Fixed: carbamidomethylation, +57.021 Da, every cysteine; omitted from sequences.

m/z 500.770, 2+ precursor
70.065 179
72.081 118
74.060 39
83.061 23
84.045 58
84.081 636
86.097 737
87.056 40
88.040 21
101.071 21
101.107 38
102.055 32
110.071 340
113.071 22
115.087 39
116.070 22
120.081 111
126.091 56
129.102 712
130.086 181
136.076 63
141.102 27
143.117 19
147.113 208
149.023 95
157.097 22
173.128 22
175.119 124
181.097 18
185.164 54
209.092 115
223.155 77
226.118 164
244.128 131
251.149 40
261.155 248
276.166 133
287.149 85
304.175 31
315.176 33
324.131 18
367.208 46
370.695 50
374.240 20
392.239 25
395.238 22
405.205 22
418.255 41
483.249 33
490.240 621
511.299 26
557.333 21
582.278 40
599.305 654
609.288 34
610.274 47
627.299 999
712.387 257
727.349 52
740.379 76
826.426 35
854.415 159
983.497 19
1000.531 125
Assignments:
* 627.30 = b5
* 86.10 = imm. L/I
* 129.10 = y1-H2O
* 599.31 = a5
* 84.08 = imm. K-NH3
* 490.24 = b4
* 110.07 = imm. H
* 712.39 = a6
* 261.16 = y2
* 147.11 = y1
* 130.09 = y1-NH3
* 854.42 = b7
* 244.13 = y2-NH3
* 1000.53 = p
* 120.08 = imm. F
* 287.15 = b2-NH3
* 223.16 = int(HL-CO)
* 740.38 = b6
* 370.70 = b6^2+
* 610.27 = b5-NH3
* 87.06 = imm. N
* 251.15 = int(HL)
* 101.11 = imm. K
* 826.43 = a7
* 609.29 = b5-H2O
* 304.18 = b2
* 511.30 = y4
* 88.04 = imm. D
* 374.24 = y3
* 324.13 = int(ADH)
Candidate: FRADHLNK
Posterior probability: 99%
Molecular formula: C44H69N15O12
Monoisotopic mass: 999.5250 Da
Share of listed intensity explained: 79%
Bonds covered: 5 of 7
Taxon: Schistosoma mansoni
Observed mass: 999.525 Da
Residues the ladder does not order: F1-R2, A3-D4

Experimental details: The sample originates from Schistosoma mansoni. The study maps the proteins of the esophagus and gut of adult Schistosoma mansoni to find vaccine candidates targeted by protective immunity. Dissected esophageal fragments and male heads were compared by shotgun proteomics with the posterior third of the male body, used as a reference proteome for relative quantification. Experimental condition: material: male posterior third (back end); time: adult, 45 days after mouse infection; sex: male. Protein digestion was performed with trypsin.